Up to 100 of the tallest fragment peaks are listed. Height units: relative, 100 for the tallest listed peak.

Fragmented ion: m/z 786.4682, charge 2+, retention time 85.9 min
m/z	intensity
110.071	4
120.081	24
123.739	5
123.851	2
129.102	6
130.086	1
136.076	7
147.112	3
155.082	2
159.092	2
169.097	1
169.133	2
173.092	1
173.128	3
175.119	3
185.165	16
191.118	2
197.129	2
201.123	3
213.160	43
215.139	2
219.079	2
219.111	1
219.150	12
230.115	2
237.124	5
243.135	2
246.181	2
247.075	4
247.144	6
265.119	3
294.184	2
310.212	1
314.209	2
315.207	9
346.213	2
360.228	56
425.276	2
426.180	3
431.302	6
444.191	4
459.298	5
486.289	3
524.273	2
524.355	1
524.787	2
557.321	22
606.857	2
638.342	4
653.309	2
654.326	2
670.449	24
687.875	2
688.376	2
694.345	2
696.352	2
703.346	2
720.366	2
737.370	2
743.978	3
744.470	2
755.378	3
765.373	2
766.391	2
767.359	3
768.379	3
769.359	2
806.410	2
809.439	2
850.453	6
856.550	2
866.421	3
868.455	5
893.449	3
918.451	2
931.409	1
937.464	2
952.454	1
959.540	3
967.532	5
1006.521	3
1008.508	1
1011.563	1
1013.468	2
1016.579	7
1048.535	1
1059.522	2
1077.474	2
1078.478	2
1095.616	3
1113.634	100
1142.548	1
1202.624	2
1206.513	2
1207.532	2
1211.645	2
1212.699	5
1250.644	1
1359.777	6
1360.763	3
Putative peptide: IVFVPGCSVPLTIVK
Probability: 99%
Mods: none; Formula: C75H126N16O18S; Error: +3.9 ppm; Explained intensity: 67%; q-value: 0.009; Source protein: Arginine--tRNA ligase, cytoplasmic (Rars1, Q9D0I9); Protein positions: 363-377; Species: Mus musculus; Precursor neutral mass: 1570.922 Da; Order not shown by the fragments: I1-V2, G6-C7, S8-V9, P10-I13
Annotated peaks:
1113.634,y11
360.228,b3
213.160,b2
670.449,y6
120.081,imm F
557.321,y11++
185.165,a2
219.150,internal VF-CO
1016.579,y10
247.144,internal VF
431.302,a4
129.102,y1-H2O
1359.777,y13
459.298,b4
1212.699,y12
444.191,internal PGCSV
147.112,y1
1095.616,y11-H2O
155.082,internal PG
197.129,internal VP
169.133,internal VP-CO
246.181,y2
314.209,internal TIV
606.857,y12++
346.213,internal VFV
215.139,internal LT
856.550,y8
425.276,internal PLTI
310.212,internal VPL
130.086,y1-NH3

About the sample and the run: Sample species: Mus musculus. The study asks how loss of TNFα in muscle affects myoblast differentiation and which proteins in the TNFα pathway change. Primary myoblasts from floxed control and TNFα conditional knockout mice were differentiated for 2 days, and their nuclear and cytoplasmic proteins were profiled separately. The protease used was trypsin. Note that the data were acquired on Orbitrap Exploris 480 with HCD fragmentation.